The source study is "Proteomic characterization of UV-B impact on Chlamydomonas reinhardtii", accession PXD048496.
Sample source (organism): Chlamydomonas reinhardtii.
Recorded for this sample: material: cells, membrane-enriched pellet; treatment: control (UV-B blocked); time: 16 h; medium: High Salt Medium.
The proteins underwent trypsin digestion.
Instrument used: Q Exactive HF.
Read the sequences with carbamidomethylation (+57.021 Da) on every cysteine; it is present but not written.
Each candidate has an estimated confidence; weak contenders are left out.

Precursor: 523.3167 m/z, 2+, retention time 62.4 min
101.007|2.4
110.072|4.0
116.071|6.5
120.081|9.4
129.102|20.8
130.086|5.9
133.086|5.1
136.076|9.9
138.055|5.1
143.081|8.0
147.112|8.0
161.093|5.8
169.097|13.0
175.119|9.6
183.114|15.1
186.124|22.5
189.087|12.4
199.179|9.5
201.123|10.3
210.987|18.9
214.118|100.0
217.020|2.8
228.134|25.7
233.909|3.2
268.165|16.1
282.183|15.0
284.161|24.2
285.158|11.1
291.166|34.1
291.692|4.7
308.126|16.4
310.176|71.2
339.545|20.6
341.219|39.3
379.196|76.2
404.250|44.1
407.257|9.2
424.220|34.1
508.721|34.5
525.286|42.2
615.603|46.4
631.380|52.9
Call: STLLNLISGK 0.99
Mods: none
Monoisotopic mass: 1044.6179 Da
Error: +0.9 ppm
Share of listed intensity explained: 29%
Bonds covered: 5 of 9
From protein: ABC transporter domain-containing protein (CHLRE_11g478128v5, A0A2K3D8H9)
Position in protein: 582-591
Ion assignments:
101.007|2.4 = ?
110.072|4.0 = ?
116.071|6.5 = ?
120.081|9.4 = ?
129.102|20.8 = y1-H2O
130.086|5.9 = y1-NH3
133.086|5.1 = ?
136.076|9.9 = ?
138.055|5.1 = ?
143.081|8.0 = ?
147.112|8.0 = y1
161.093|5.8 = a2
169.097|13.0 = ?
175.119|9.6 = ?
183.114|15.1 = ?
186.124|22.5 = y2-H2O
189.087|12.4 = b2
199.179|9.5 = ?
201.123|10.3 = ?
210.987|18.9 = ?
214.118|100.0 = ?
217.020|2.8 = ?
228.134|25.7 = ?
233.909|3.2 = ?
268.165|16.1 = ?
282.183|15.0 = ?
284.161|24.2 = b3-H2O
285.158|11.1 = ?
291.166|34.1 = y3
291.692|4.7 = ?
308.126|16.4 = ?
310.176|71.2 = ?
339.545|20.6 = ?
341.219|39.3 = internal LLN
379.196|76.2 = ?
404.250|44.1 = y4
407.257|9.2 = ?
424.220|34.1 = ?
508.721|34.5 = ?
525.286|42.2 = ?
615.603|46.4 = ?
631.380|52.9 = y6